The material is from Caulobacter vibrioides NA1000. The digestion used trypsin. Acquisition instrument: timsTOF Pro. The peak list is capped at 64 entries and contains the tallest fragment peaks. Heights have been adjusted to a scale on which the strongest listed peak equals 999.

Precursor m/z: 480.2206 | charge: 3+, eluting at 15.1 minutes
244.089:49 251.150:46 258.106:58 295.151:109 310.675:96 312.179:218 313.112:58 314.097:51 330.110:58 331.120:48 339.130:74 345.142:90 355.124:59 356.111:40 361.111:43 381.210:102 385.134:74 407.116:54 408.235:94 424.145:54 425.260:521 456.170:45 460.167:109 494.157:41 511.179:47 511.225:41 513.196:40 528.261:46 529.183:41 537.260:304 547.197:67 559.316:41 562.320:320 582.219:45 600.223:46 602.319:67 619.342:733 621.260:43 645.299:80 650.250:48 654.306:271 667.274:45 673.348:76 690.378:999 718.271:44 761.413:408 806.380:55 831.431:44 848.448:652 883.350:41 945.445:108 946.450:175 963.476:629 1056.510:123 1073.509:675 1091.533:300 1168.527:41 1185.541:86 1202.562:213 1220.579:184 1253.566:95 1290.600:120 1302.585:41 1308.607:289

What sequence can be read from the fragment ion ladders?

The precursor, m/z 480.2206 with charge state 3+, has neutral mass 1437.640 Da.

y series, read from the C-terminus, beginning at water plus a proton (19.018):
y2 312.179: +293.161 = maybe H + R; order not shown
y3 425.260: +113.081 = L/I
y4 562.320: +137.060 = H
y5 619.342: +57.022 = G
y6 690.378: +71.036 = A
y7 761.413: +71.035 = A
y8 848.448: +87.035 = S
y9 963.476: +115.028 = D
y10 1091.533: +128.057 = Q
y11 1220.579: +129.046 = E
Between the last y ion and the whole peptide (MH+): 218.07 = maybe A + M(+15.99), or M + S; order not shown

The steps fix <218.07>EQDSAAGHL<293.161>, where a mass stands for residues that they leave open. Any L could be I.

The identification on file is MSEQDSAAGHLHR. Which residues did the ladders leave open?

218.07 = MS (calculated 218.073)
293.161 = HR (calculated 293.160)
Its calculated mass is 1437.642 Da, and the precursor gives 1437.640.

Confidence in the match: confident
Assignments: y2 (312.179), y3 (425.260), y4 (562.320), y5 (619.342), y6 (690.378), y7 (761.413), y7++ (381.210), y8 (848.448), y9 (963.476), y10 (1091.533), y11 (1220.579), y12++ (654.306), y2-NH3 (295.151), y3-NH3 (408.235), y5-NH3 (602.319), y6-NH3 (673.348), y9-NH3 (946.450), y10-H2O++ (537.260), y11-H2O (1202.562), y12-H2O++ (645.299), b3-H2O (330.110), int(HL) (251.150), int(SEQ) (345.142), int(SEQD) (460.167)